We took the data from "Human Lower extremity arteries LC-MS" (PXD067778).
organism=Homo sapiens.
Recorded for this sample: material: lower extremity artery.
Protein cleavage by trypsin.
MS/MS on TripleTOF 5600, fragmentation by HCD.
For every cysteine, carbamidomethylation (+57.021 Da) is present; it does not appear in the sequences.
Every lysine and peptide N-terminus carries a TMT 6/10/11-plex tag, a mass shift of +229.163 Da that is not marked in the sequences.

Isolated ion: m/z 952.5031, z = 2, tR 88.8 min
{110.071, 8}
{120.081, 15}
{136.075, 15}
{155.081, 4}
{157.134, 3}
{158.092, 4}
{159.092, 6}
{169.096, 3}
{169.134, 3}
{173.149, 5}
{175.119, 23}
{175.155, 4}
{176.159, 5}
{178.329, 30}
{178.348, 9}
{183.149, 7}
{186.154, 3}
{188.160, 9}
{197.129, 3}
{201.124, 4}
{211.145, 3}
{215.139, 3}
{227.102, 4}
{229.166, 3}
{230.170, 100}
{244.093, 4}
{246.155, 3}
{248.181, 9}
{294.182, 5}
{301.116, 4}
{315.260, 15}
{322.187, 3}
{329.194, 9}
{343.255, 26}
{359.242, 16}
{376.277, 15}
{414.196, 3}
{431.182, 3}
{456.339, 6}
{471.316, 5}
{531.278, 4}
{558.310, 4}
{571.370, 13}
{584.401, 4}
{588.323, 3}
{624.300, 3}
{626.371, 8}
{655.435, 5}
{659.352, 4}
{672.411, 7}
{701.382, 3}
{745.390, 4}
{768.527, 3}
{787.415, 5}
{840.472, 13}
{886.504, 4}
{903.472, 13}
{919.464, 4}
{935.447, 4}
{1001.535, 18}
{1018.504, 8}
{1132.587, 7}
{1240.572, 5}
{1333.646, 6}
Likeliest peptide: LLDTVDDMLANDIAR, 99%
Modifications: only the fixed ones; Formula: C78[13C]4H139N20[15N]O28S; Precursor mass error: -0.4 ppm; Matched intensity: 51%; Backbone bonds with an ion: 11 of 14; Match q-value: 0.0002; Precursor neutral mass: 1902.992 Da; Order taken from the database: V5-D6, A10-D12
Ions assigned: 158.09 is y1-NH3, 175.12 is y1, 230.17 is tag ion, 246.16 is y2, 301.12 is internal AND, 315.26 is a1, 343.26 is b1, 359.24 is y3, 414.20 is internal LAND, 456.34 is b2, 571.37 is b3, 659.35 is y6, 672.41 is b4, 886.50 is b6, 903.47 is y8, 1001.54 is b7, 1018.50 is y9, 1132.59 is b8, 1333.65 is y12